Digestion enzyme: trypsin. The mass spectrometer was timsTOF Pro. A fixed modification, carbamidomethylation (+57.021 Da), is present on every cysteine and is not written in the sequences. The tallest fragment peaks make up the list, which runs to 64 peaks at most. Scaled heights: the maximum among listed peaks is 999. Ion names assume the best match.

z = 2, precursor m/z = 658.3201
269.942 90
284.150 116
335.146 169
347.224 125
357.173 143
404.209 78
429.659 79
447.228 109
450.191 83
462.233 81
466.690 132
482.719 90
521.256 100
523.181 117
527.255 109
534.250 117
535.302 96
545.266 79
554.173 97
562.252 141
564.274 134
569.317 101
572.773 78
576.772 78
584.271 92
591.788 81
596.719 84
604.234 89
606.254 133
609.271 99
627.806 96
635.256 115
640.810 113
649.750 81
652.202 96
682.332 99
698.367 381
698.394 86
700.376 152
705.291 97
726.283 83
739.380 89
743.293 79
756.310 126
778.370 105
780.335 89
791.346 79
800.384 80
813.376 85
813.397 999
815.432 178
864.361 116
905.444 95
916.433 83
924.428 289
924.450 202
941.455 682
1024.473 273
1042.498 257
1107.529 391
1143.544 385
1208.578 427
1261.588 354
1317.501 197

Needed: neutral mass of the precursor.
Mass (neutral) 1314.626 Da, computed as (m/z − 1.00728) × 2.

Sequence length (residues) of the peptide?
Residues: 12.

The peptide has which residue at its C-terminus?
Lysine, K.

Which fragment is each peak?
347.224 (y3), 535.302 (y5), 698.367 (y6), 813.397 (y7), 941.455 (y8), 1042.498 (y9), 1143.544 (y10), 924.428 (y8-NH3), 462.233 (y8-H2O(2+)), 1024.473 (y9-H2O), 357.173 (b4-H2O)

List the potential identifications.
* ATTTQDYSTLSK	99%

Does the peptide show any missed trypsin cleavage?
None present.

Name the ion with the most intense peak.
mz=813.397; ion=y7; description=the last 7 residues (DYSTLSK), charge 1+